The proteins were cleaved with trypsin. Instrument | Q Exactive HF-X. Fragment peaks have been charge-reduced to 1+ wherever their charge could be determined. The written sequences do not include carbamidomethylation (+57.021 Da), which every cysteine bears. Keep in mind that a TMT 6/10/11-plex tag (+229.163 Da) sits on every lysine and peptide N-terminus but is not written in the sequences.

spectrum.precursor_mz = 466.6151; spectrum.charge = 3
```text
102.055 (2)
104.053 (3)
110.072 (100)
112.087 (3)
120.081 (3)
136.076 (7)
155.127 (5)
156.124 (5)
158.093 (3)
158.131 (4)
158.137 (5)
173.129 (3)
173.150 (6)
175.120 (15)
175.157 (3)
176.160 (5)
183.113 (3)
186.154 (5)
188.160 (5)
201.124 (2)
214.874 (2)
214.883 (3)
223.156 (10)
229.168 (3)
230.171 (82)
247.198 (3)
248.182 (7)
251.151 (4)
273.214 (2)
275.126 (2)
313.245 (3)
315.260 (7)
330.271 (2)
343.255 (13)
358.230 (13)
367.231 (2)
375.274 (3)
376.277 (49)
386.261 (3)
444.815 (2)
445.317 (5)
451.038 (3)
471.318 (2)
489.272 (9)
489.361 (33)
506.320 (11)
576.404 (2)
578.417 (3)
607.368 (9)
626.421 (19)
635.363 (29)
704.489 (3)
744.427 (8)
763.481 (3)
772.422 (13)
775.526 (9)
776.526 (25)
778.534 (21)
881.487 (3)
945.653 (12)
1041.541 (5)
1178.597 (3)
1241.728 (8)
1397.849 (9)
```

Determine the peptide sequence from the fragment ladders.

Precursor record: m/z 466.6151 | charge 3+ | neutral mass 1396.823 Da.

Here is the y series, read from the C-terminus and starting from water plus a proton (19.018):
y1 376.277: +357.259 = K(+229.16)
y2 489.361: +113.084 = L/I
y3 626.421: +137.060 = H
y4 763.481: +137.060 = H
Delta mass, final y ion to intact peptide (MH+): 634.35 = an open gap

b-ion ladder, read starting at the N-terminus, from a single proton (1.007):
b1 343.255: +342.248 = L/I with the terminal +229.16
b2 506.320: +163.065 = Y
b3 635.363: +129.043 = E
b4 772.422: +137.059 = H
MH+ - H2O - last b ion: 607.40 = an open gap

The peptide that matches is IYEHHIK, with a calculated mass of 1396.823 Da. The masses do not tell L from I, so that choice is not read from the ladders.

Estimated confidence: 99%
Explained peaks:
110.072  imm(H)
230.171  cleaved tag
376.277  y(1)
489.361  y(2)
635.363  b(3)
626.421  y(3)
772.422  b(4)
343.255  b(1)
506.320  b(2)
223.156  HI-CO internal
607.368  a(3)
744.427  a(4)
315.260  a(1)
136.076  imm(Y)
251.151  HI internal
763.481  y(4)
102.055  imm(E)
275.126  HH internal